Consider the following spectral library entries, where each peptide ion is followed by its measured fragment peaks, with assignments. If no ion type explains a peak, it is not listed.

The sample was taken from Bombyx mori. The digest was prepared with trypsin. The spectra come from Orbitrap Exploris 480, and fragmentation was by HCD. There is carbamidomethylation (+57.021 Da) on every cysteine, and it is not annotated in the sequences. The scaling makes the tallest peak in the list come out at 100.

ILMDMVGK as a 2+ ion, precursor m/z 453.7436
104.053 (28) [imm M],
129.102 (23) [y(1)-H2O+],
130.086 (9) [y(1)-NH3+],
147.113 (19) [y(1)+],
186.124 (6) [y(2)-H2O+],
199.181 (100) [a(2)+],
203.122 (7) [internal MV-CO],
204.135 (63) [y(2)+],
219.081 (5) [internal MD-CO],
227.176 (27) [b(2)+],
231.118 (4) [internal MV],
247.075 (43) [internal MD],
303.204 (33) [y(3)+],
346.145 (5) [internal DMV],
360.159 (28) [internal LMD],
378.117 (43) [internal MDM],
434.245 (23) [y(4)+],
477.185 (8) [internal MDMV],
491.202 (7) [internal LMDM],
549.271 (28) [y(5)+],
680.307 (65) [y(6)+],
793.394 (33) [y(7)+]
Probability correct: 0.99

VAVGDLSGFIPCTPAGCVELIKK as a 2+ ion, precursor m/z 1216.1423
171.113 (5) [b(2)+],
272.125 (5) [internal VGD],
275.209 (6) [y(2)+],
292.130 (3) [internal SGF],
343.162 (5) [internal AVGD],
359.139 (2) [internal PCT],
385.212 (2) [internal VGDL],
388.294 (2) [y(3)+],
405.215 (4) [internal LSGF],
424.220 (4) [b(5)-H2O+],
442.231 (5) [b(5)+],
501.377 (2) [y(4)+],
527.320 (3) [a(6)+],
555.317 (5) [b(6)+],
624.339 (2) [b(7)-H2O+],
630.419 (2) [y(5)+],
642.347 (2) [b(7)+],
699.370 (5) [b(8)+],
736.888 (4) [y(13)++],
818.445 (6) [a(9)+],
828.425 (6) [b(9)-H2O+],
846.438 (16) [b(9)+],
941.506 (4) [b(10)-H2O+],
946.550 (3) [y(8)+],
959.525 (8) [b(10)+],
1114.634 (15) [y(10)+],
1375.712 (3) [y(12)+],
1454.748 (4) [y(13)-H2O+],
1472.766 (100) [y(13)+],
1585.848 (11) [y(14)+],
1732.932 (3) [y(15)+],
1789.951 (7) [y(16)+],
1876.978 (7) [y(17)+]
Probability correct: 0.99